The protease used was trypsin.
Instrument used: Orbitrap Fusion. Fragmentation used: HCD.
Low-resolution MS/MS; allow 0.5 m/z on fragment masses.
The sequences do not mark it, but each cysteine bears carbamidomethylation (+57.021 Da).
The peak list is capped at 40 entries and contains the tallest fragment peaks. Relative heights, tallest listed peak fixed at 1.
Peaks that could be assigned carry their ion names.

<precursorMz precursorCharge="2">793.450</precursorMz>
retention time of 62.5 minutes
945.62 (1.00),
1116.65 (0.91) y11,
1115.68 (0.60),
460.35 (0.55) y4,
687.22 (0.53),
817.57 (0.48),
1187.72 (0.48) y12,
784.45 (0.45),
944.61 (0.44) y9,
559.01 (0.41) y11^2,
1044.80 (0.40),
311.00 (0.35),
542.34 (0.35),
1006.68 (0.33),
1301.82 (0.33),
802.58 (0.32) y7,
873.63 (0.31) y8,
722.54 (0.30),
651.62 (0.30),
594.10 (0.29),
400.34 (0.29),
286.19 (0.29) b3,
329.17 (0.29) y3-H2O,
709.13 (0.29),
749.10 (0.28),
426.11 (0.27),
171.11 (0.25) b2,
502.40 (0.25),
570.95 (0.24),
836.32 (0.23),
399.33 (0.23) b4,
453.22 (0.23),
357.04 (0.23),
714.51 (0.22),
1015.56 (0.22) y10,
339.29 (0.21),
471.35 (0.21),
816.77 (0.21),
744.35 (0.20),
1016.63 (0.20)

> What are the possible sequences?
- GIDLATAAAVKDITAR - 0.90

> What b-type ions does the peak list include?
b2, b3 and b4.

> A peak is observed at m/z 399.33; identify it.
m/z: 399.33 | Ion: b4 | Description: the first 4 residues (GIDL), charge 1+

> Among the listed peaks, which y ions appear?
y4, y7, y8, y9, y10, y11 and y12.